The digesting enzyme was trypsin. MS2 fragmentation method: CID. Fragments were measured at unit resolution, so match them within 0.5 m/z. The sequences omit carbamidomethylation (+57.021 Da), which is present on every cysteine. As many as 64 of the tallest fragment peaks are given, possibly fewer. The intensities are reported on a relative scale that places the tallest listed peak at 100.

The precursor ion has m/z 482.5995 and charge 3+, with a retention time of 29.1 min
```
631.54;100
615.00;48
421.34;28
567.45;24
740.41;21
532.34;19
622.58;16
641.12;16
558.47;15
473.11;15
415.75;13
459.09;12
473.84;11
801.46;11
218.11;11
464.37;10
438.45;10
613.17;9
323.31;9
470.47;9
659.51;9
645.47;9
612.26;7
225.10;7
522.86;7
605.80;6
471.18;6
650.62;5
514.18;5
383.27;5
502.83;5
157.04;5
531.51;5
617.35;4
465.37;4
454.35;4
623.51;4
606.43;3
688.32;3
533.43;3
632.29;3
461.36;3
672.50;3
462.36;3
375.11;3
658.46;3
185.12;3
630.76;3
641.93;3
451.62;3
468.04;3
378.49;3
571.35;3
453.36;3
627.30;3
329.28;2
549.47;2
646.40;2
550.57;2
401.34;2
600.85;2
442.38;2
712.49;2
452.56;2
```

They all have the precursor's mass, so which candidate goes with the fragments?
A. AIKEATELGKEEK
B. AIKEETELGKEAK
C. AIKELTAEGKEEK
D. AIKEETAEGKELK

B = AIKEETELGKEAK.

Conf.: 99%
Identified fragments: 185.12 (b2), 218.11 (y2), 323.31 (y6++), 401.34 (b7++), 421.34 (y11+++), 438.45 (y8++), 442.38 (b4), 459.09 (y12+++), 502.83 (y9++), 532.34 (y5), 533.43 (y5 13C), 558.47 (y10-H2O++), 567.45 (y10++), 571.35 (b5), 615.00 (b11++), 622.58 (y11-H2O++), 631.54 (y11++), 645.47 (y6), 646.40 (y6 13C), 672.50 (b6), 801.46 (b7)